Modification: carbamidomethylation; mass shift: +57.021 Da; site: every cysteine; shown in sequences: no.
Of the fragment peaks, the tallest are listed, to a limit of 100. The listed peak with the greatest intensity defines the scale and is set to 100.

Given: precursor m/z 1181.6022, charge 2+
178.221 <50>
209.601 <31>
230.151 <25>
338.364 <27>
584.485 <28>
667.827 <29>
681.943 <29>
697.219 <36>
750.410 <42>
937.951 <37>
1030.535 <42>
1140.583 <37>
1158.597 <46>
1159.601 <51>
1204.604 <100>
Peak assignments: 1204.604 [y10], 1159.601 [b10 M+1], 1158.597 [b10], 1030.535 [b9], 937.951 [b16^2+], 1140.583 [b10-H2O], 230.151 [TK internal]
Possible peptides:
- KLDEDSLTKQPEEVFDVLEK [about even, 60%]
Neutral mass: 2361.190 Da

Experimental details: Species sampled: Homo sapiens. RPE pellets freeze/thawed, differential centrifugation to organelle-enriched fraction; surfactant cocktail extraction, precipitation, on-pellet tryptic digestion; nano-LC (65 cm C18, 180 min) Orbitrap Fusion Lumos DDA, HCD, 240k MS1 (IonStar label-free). Sample conditions: material: retinal pigment epithelium, organelle-enriched fraction; clinical group: early AMD (Minnesota Grading System stage 2). Protease: trypsin. MS used: Orbitrap Fusion Lumos.